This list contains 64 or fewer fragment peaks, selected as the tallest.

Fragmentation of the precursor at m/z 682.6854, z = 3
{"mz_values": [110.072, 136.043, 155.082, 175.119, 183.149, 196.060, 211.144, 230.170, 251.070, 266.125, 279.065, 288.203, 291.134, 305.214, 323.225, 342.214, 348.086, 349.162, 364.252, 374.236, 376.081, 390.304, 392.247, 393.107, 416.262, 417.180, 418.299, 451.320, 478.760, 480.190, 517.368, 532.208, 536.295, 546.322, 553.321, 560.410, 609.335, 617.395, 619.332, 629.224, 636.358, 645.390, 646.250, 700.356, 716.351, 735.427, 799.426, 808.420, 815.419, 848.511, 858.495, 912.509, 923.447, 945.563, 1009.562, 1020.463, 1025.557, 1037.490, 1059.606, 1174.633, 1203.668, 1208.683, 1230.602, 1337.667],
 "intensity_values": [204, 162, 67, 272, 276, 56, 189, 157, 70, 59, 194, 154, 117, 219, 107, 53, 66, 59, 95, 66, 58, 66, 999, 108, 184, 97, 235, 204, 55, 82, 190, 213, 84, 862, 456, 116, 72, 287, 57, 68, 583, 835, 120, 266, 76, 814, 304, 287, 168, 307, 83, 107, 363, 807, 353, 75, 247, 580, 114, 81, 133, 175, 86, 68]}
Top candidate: (+304.21)-SPGVM(+31.99)DNPLVM(+15.99)HQLR (prob. 90%)
Modified residues: a TMTpro tag on the N-terminus, dioxidation on M5 and oxidation on M11 | Molecular formula: C80[13C]7H145N23[15N]2O27S2 | Calculated monoisotopic mass: 2045.0359 Da | Precursor mass error: -0.7 ppm | Share of listed intensity explained: 79% | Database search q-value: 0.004 | Protein match: Myosin-7 (MYH7, P12883) | Measured neutral mass: 2045.034 Da | Residues whose order the peaks leave open: P2-G3
What each peak is: {"H immonium": 110.072, "int. PG": 155.082, "y1": 175.119, "int. PL-CO": 183.149, "int. PL": 211.144, "int. M(+31.99)D-CO": 251.070, "int. HQ": 266.125, "int. M(+31.99)D": 279.065, "y2": 288.203, "whole tag": 305.214, "a1": 364.252, "b1": 392.247, "int. M(+31.99)DN": 393.107, "y3": 416.262, "int. PGVM(+31.99)": 417.180, "int. PGVM(+31.99)D": 532.208, "y4-NH3": 536.295, "b3": 546.322, "y4": 553.321, "a4": 617.395, "y5-CH4SO": 636.358, "b4": 645.390, "int. PGVM(+31.99)DN": 646.250, "y5": 700.356, "y6-CH4SO": 735.427, "y6": 799.426, "b5": 808.420, "y7-CH4SO": 848.511, "y7": 912.509, "b6": 923.447, "y8-CH4SO": 945.563, "y8": 1009.562, "b7-NH3": 1020.463, "b7": 1037.490, "y9-CH4SO": 1059.606, "y10-CH4SO": 1174.633, "b9-NH3": 1230.602, "y11-CH4SO": 1337.667}

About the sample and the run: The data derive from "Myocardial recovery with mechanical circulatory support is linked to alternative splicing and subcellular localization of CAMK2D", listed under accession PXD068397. Derived from Homo sapiens. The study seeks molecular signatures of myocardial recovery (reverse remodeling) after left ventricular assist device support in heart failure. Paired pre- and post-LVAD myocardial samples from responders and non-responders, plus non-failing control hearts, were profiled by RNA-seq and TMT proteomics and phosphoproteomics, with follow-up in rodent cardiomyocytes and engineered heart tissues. Digestion enzyme: trypsin. Instrument: Q Exactive HF-X. Fragments with a clear isotope pattern were recalculated as singly charged ions.